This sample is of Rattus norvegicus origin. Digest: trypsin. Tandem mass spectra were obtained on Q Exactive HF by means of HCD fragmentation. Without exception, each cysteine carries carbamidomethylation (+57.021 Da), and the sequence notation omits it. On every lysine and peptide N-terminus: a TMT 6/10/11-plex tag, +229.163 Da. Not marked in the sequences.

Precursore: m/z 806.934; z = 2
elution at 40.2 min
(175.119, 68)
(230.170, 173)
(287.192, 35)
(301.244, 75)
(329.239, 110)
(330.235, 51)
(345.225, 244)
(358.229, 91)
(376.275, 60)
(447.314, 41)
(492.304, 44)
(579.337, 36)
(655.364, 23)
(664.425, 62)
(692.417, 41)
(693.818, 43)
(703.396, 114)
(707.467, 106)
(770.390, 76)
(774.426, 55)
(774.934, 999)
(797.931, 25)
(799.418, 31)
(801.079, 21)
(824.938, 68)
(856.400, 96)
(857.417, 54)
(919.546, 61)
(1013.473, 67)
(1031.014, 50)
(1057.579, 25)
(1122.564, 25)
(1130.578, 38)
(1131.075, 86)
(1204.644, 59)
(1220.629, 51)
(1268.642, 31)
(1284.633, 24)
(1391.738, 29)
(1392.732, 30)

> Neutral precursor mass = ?
1611.853 Da, obtained as 2 × (m/z − 1.00728).

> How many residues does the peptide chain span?
It contains 13 residues.

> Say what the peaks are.
175.119 -> y1, 230.170 -> cleaved tag, 301.244 -> a1, 329.239 -> b1, 345.225 -> y3, 492.304 -> b2, 579.337 -> b3, 664.425 -> a4, 692.417 -> b4, 774.934 -> precursor-CH4SO²⁺, 797.931 -> precursor-H2O²⁺, 1204.644 -> b10-CH4SO, 1220.629 -> y12-CH4SO, 1268.642 -> b10, 1284.633 -> y12

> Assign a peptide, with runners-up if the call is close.
VYSIM(ox)GGSIDGLR (high, 99%)
Probable second peptide in the scan: GAPAEDQDCGRLPDFIAK/3 at m/z 806.76, with 358.229 -> b2, 376.275 -> y1, 447.314 -> y2, 655.364 -> b5, 707.467 -> y4, 770.390 -> b6, 919.546 -> y6, 1013.473 -> b8